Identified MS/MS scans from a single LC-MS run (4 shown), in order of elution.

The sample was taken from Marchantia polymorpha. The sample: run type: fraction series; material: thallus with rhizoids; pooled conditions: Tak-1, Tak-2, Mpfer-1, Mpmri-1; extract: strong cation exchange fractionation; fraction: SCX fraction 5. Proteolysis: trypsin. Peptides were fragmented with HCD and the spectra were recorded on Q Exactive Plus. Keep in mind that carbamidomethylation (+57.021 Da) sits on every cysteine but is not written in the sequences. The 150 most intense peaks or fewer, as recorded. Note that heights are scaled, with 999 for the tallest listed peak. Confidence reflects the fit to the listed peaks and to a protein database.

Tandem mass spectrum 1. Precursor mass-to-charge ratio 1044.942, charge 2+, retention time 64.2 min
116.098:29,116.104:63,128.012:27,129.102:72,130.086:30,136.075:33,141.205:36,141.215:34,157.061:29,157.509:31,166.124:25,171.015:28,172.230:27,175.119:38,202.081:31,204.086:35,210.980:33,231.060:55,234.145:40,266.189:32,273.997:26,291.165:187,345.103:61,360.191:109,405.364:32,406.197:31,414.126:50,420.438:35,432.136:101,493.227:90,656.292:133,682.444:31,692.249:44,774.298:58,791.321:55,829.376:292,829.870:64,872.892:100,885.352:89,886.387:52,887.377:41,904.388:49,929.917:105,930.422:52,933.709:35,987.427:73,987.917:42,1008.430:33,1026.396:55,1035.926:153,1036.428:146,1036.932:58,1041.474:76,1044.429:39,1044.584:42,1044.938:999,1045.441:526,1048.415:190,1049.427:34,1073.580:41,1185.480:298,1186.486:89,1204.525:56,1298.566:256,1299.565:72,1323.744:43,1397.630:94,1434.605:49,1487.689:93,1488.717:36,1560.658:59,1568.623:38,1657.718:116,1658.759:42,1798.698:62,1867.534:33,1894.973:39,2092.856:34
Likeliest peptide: DDNSPYVLHYNDYSDGSK
Reliability: near certain, 99%
Other candidates: nothing close
Assignments: 129.102 y1-H2O, 130.086 y1-NH3, 136.075 imm(Y), 202.081 internal NS, 231.060 b2, 234.145 y2, 291.165 y3, 345.103 b3, 360.191 internal PYV, 406.197 y4, 414.126 b4-H2O, 432.136 b4, 493.227 y5, 656.292 y6, 692.249 b6, 774.298 b7-NH3, 791.321 b7, 829.376 y14++, 872.892 y15++, 885.352 y8, 886.387 b8-H2O, 887.377 b8-NH3, 904.388 b8, 929.917 y16++, 930.422 y16++ isotope, 987.427 y17++, 1035.926 parent-H2O++, 1036.428 parent-H2O++ isotope, 1036.932 parent-H2O++ 2nd isotope, 1041.474 b9, 1044.938 parent++, 1045.441 parent++ isotope, 1048.415 y9, 1049.427 y9 isotope, 1185.480 y10, 1186.486 y10 isotope, 1204.525 b10, 1298.566 y11, 1299.565 y11 isotope, 1397.630 y12, 1798.698 b15

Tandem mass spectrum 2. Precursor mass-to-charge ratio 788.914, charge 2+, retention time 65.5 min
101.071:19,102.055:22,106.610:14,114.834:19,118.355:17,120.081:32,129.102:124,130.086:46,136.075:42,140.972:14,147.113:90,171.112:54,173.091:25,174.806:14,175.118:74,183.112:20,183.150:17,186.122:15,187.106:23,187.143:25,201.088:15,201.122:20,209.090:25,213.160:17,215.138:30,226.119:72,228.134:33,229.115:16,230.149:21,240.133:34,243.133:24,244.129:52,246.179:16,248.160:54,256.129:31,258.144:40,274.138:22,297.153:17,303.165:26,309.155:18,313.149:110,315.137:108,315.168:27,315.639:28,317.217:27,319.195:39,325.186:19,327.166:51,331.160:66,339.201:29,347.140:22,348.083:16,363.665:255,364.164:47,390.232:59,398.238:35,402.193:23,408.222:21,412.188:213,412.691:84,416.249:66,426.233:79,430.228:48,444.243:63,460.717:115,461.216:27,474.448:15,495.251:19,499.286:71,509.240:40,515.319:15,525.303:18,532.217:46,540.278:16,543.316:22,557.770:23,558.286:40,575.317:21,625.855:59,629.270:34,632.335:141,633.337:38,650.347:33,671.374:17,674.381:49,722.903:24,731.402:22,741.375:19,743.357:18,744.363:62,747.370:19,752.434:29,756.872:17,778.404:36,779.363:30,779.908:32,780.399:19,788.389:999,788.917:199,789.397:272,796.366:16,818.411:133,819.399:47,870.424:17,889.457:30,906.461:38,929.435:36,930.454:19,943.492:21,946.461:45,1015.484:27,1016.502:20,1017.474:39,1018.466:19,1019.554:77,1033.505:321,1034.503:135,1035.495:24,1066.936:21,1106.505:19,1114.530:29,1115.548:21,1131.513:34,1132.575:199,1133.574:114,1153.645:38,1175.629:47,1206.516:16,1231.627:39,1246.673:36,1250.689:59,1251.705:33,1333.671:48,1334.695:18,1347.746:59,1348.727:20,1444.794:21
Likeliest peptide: DKSAGVLQQGFEAVK
Reliability: very likely, 90%
Other candidates: nothing close
Assignments: 101.071 imm(Q), 102.055 imm(E), 120.081 imm(F), 129.102 y1-H2O, 130.086 y1-NH3, 147.113 y1, 226.119 b2-H2O, 228.134 internal AGV, 244.129 b2, 246.179 y2, 303.165 a3, 313.149 b3-H2O, 317.217 y3, 331.160 b3, 398.238 internal GVLQ, 402.193 b4, 540.278 b6-H2O, 557.770 b11-NH3++, 558.286 b6, 575.317 y5-H2O, 632.335 y6-H2O, 633.337 y6-H2O isotope, 650.347 y6, 671.374 b7, 731.402 y14++, 778.404 y7, 779.908 parent-H2O++, 780.399 parent-NH3++, 788.917 parent++, 906.461 y8, 1019.554 y9, 1175.629 y11, 1246.673 y12
Another precursor seems to contribute: IGSSVVSQWGNAAATK/2 at m/z 788.41, with 171.112 b2, 248.160 y2, 258.144 b3, 319.195 y3, 390.232 y4, 444.243 b5, 818.411 y8, 1033.505 y10, 1115.548 b11, 1132.575 y11

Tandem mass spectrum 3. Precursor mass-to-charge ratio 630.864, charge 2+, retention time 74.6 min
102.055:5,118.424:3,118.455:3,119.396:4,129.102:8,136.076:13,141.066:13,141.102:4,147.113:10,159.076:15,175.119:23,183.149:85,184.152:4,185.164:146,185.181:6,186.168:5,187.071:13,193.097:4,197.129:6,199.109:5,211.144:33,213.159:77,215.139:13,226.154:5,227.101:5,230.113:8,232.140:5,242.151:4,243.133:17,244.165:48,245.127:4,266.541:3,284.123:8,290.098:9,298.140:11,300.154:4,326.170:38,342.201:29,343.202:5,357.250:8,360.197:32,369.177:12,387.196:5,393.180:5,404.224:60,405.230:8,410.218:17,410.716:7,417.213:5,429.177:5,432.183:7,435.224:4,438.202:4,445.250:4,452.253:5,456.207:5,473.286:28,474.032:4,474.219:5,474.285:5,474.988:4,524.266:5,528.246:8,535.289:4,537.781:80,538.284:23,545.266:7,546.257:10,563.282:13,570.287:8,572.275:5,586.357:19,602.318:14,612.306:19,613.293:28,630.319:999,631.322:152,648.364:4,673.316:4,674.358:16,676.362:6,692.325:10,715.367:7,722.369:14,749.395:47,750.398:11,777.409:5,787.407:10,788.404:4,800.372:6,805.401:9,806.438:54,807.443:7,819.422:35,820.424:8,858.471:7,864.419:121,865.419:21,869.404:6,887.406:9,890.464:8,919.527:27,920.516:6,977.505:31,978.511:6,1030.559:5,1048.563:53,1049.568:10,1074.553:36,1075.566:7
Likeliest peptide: VIELGYTQIPK
Reliability: near certain, 99%
Other candidates: nothing close
Assignments: 102.055 imm(E), 129.102 y1-H2O, 136.076 imm(Y), 147.113 y1, 185.164 a2, 186.168 a2 isotope, 213.159 b2, 226.154 y2-H2O, 244.165 y2, 300.154 internal ELG, 342.201 b3, 343.202 b3 isotope, 357.250 y3, 435.224 internal LGYT, 586.357 y5, 806.438 y7, 807.443 y7 isotope, 919.527 y8, 1030.559 y9-H2O, 1048.563 y9, 1049.568 y9 isotope
Another precursor seems to contribute: DKIDVNDSLAPPTFETK/3 at m/z 630.65, with 722.369 y6, 800.372 b7, 819.422 y7, 887.406 b8, 890.464 y8

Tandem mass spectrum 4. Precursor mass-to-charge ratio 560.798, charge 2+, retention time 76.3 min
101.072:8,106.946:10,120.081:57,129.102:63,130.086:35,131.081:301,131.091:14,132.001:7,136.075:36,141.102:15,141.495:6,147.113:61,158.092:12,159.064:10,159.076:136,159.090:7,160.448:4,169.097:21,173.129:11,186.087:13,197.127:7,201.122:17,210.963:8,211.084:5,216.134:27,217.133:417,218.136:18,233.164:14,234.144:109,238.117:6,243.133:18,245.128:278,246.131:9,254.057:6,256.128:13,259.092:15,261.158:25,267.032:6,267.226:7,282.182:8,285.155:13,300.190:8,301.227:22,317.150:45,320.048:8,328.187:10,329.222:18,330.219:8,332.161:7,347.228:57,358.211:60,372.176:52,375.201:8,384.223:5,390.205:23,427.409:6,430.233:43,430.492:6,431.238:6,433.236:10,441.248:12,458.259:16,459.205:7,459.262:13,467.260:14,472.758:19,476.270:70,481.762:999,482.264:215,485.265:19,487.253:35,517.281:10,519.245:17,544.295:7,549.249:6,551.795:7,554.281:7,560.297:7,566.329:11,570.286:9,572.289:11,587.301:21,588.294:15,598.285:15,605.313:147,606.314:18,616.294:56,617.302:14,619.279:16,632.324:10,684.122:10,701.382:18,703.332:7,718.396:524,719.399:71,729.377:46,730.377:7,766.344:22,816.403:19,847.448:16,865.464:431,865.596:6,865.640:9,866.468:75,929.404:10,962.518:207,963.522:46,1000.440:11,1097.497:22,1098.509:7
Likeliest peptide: SAPFLEELSK
Reliability: near certain, 99%
Other candidates: nothing close
Assignments: 120.081 imm(F), 129.102 y1-H2O, 130.086 y1-NH3, 131.081 a2, 141.102 internal AP-CO, 147.113 y1, 159.076 b2, 169.097 internal AP, 173.129 internal LS-CO, 201.122 internal LS, 216.134 y2-H2O, 217.133 internal PF-CO, 218.136 internal PF-CO isotope, 233.164 internal FL-CO, 234.144 y2, 238.117 b3-H2O, 243.133 internal LE, 245.128 internal PF, 246.131 internal PF isotope, 256.128 b3, 259.092 internal EE, 261.158 internal FL, 347.228 y3, 358.211 internal PFL, 372.176 internal LEE, 390.205 internal FLE, 433.236 y7++, 458.259 y4-H2O, 459.205 internal EELS, 472.758 y8-H2O++, 476.270 y4, 481.762 y8++, 482.264 y8++ isotope, 487.253 internal PFLE, 517.281 y9++, 519.245 internal FLEE, 551.795 parent-H2O++, 587.301 y5-H2O, 605.313 y5, 606.314 y5 isotope, 616.294 internal PFLEE, 617.302 internal PFLEE isotope, 718.396 y6, 719.399 y6 isotope, 729.377 internal PFLEEL, 730.377 internal PFLEEL isotope, 847.448 y7-H2O, 865.464 y7, 866.468 y7 isotope, 962.518 y8, 963.522 y8 isotope